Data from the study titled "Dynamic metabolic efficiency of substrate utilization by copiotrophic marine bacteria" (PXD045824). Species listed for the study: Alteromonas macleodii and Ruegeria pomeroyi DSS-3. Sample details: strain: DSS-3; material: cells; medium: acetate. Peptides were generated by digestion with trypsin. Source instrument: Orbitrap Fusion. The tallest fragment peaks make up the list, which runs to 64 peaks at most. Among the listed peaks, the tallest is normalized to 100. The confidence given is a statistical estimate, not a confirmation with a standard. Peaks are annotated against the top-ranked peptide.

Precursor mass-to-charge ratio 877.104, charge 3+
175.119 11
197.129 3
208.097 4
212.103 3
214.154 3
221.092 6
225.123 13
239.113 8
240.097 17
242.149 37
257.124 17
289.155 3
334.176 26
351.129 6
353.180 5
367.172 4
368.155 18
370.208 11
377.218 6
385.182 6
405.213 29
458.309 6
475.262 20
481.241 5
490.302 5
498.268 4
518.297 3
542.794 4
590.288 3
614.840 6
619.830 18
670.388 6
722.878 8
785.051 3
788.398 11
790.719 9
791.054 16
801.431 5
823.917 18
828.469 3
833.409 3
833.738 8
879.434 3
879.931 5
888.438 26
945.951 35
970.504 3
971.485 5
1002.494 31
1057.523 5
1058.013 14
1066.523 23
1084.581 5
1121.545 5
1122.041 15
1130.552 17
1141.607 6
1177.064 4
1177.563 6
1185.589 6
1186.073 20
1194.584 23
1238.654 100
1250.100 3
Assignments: 175.119 is y1 +R | 475.262 is y4 +QTA | 590.288 is y5 +D | 614.840 is y10 2+ | 722.878 is y12 2+ +SE | 788.398 is y13 2+ +M | 823.917 is y14 2+ +A | 888.438 is y15 2+ +E | 945.951 is y16 2+ +D | 1002.494 is y17 2+ +L | 1066.523 is y18 2+ +Q | 1130.552 is y19 2+ +Q | 1194.584 is y20 2+ +Q | 242.149 is b2 +LQ | 370.208 is b3 +Q | 498.268 is b4 +Q | 970.504 is y8-NH3 | 879.434 is y15-H2O 2+ | 879.931 is y15-NH3 2+ | 1057.523 is y18-H2O 2+ | 1058.013 is y18-NH3 2+ | 1121.545 is y19-H2O 2+ | 1122.041 is y19-NH3 2+ | 1186.073 is y20-NH3 2+ | 1250.100 is y21-NH3 2+ | 225.123 is b2-NH3 | 353.180 is b3-NH3 | 481.241 is b4-NH3 | 214.154 is a2 | 257.124 is internal QQ | 385.182 is internal QQQ
Top candidate: LQQQQLDEAMSELQQLRDQTAR
Chance of being right: 0.99
Alternatives: none close
Mods: none
Elemental formula: C107H181N35O40S
Precursor neutral mass: 2628.290 Da